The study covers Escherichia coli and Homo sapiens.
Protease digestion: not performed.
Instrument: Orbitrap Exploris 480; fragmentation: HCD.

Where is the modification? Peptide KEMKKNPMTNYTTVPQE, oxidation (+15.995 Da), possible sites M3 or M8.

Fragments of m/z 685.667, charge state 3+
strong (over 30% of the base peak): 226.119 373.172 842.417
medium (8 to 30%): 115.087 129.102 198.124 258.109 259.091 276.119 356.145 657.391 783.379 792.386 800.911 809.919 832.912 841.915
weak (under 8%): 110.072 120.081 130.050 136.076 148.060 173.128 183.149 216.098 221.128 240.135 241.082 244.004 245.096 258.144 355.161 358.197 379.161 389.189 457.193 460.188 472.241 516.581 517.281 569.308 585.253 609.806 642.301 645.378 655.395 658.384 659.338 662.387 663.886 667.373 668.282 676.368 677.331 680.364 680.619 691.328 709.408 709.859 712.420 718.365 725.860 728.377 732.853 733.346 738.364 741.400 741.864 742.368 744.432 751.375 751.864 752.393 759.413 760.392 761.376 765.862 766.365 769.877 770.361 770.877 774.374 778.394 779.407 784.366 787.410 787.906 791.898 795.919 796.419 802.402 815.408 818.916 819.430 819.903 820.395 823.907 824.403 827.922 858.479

Modification at M8 explains b4+ at 517.281, b5+ at 645.378 and b6+ at 759.413; modification at M3 does not. Answer: M8 (KEMKKNPM[+15.9949]TNYTTVPQE).

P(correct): 99%
Fragment assignments: y1-H2O+ = 130.050; imm Y = 136.076; y1+ = 148.060; PQ-CO internal = 198.124; TN internal = 216.098; PQ internal = 226.119; b2-H2O+ = 240.135; PM[+15.9949] internal = 245.096; y2-H2O+ = 258.109; b2+ = 258.144; y2-NH3+ = 259.091; y2+ = 276.119; y3-H2O+ = 355.161; y3-NH3+ = 356.145; y3+ = 373.172; TNY internal = 379.161; b3+ = 389.189; NPM[+15.9949]T internal = 460.188; y4+ = 472.241; b4+ = 517.281; b10++ = 609.806; b5+ = 645.378; b11++ = 691.328; b12-H2O++ = 732.853; b12-NH3++ = 733.346; b6-H2O+ = 741.400; b12++ = 741.864; b12++ isotope = 742.368; b6+ = 759.413; y13++ = 769.877; b13-H2O++ = 783.379; b13++ = 792.386; b14-H2O++ = 832.912; b14++ = 841.915; b14++ isotope = 842.417